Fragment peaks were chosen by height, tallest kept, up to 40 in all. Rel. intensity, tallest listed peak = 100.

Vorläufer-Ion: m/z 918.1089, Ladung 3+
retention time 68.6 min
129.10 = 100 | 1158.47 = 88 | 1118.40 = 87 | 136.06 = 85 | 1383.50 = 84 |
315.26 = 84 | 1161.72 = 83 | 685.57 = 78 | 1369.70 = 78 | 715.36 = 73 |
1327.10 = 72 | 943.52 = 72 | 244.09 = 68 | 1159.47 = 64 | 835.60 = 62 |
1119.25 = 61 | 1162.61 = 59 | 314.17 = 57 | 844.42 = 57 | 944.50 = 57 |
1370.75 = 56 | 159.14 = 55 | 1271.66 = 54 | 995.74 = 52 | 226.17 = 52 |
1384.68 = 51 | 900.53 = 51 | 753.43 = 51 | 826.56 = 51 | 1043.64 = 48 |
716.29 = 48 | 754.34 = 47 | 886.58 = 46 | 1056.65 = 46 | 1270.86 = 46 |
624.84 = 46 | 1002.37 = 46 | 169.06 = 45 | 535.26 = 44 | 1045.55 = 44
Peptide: GVGMPVHAYMDPQPSELVEPTCVPAK - strong, 90%
Modified residues: none
Error: -0.8 ppm
Intensity explained: 41%
Bonds covered: 9 of 25
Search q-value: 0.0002
Source protein: Centrosome-associated protein ALMS1 (Alms1, Q8K4E0)
Residues: 1823-1848
Protein's organism: Mus musculus
Measured neutral mass: 2751.305 Da
Fragment annotation: 315.26 y3, 715.36 y7, 844.42 y8, 943.52 y9, 1056.65 y10, 1369.70 y13, 685.57 y13(2+), 1002.37 y18(2+), 1158.47 b11, 1118.40 b21(2+), 129.10 a2 or y1-18, 136.06 Imm-Y, 1159.47 b11 M+1, 1370.75 y13 M+1

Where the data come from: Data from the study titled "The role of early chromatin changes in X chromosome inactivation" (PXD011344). The sample derives from Mus musculus. Conditions of this sample: strain: TX1072 female embryonic stem cell line or derived clone; material: embryonic stem cell nuclear extract; extract: anti-FLAG immunoprecipitation, on-bead digest. The digesting enzyme was trypsin. Fragmentation: HCD; instrument: Orbitrap Fusion. Low-resolution MS/MS; allow 0.5 m/z on fragment masses.